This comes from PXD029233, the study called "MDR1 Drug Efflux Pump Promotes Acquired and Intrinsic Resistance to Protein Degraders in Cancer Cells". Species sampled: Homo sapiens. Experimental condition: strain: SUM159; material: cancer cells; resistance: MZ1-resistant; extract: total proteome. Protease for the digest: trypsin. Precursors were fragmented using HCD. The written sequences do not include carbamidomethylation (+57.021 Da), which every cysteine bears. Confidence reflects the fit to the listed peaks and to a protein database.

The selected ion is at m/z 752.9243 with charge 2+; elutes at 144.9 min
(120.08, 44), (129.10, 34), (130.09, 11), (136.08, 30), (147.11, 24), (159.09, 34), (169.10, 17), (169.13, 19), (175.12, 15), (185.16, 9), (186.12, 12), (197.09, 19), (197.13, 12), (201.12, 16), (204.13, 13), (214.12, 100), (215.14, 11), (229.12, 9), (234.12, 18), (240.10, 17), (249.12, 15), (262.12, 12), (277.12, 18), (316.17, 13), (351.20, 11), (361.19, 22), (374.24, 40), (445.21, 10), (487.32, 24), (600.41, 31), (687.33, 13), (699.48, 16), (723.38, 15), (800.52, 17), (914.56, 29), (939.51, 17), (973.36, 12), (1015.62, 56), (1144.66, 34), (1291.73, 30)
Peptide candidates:
1. VNFETNTVLLGGLK (very high)
PTMs: none
Calculated mass: 1503.8297 Da
Matched intensity: 69%
Cleavages seen: 10 of 13
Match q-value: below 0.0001
Protein match: Glutamine--fructose-6-phosphate aminotransferase [isomerizing] 2 (GFPT2, O94808)
Residues: 345-358
Organism: Homo sapiens
Annotated peaks:
120.08,imm. F
129.10,y1-H2O
130.09,y1-NH3
147.11,y1
186.12,a2
197.09,b2-NH3
201.12,internal-TV
214.12,b2
234.12,internal-NF-CO
249.12,internal-FE-CO
262.12,internal-NF
277.12,internal-FE
361.19,b3
374.24,y4
487.32,y5
600.41,y6
699.48,y7
800.52,y8
914.56,y9
1015.62,y10
1144.66,y11
1291.73,y12